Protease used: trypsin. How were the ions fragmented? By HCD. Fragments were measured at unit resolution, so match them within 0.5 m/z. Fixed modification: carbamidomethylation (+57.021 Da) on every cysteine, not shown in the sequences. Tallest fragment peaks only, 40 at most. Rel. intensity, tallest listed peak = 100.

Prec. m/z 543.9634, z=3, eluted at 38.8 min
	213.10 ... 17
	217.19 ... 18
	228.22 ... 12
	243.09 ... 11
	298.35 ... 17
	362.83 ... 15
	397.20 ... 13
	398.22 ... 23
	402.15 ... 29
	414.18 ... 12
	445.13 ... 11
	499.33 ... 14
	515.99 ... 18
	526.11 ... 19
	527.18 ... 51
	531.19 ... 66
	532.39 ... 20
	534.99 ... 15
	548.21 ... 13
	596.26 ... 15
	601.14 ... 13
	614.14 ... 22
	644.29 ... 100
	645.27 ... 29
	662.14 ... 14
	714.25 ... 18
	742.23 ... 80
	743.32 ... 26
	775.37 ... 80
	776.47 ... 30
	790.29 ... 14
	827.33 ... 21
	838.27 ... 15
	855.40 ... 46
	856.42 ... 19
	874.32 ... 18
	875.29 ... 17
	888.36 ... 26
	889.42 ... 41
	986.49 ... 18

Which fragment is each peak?
644.29 y5 | 775.37 y6 | 742.23 b6 | 531.19 y4 | 527.18 b4 | 855.40 b7 | 776.47 y6 13C | 402.15 y3 | 645.27 y5 13C | 888.36 y7 | 743.32 b6 13C | 398.22 b3 | 614.14 b5 | 532.39 y4 13C | 856.42 b7 13C | 986.49 b8 | 362.83 b6-H2O^2 | 596.26 b5-H2O | 445.13 y7^2

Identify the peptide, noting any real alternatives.
RLQESQLMLENLR
Conf.: 99%
Other candidates: none close

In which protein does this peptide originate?
Alpha-galactosidase (melA, O34645), residues 42 to 54.

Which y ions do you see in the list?
y3, y4, y5, y6 and y7.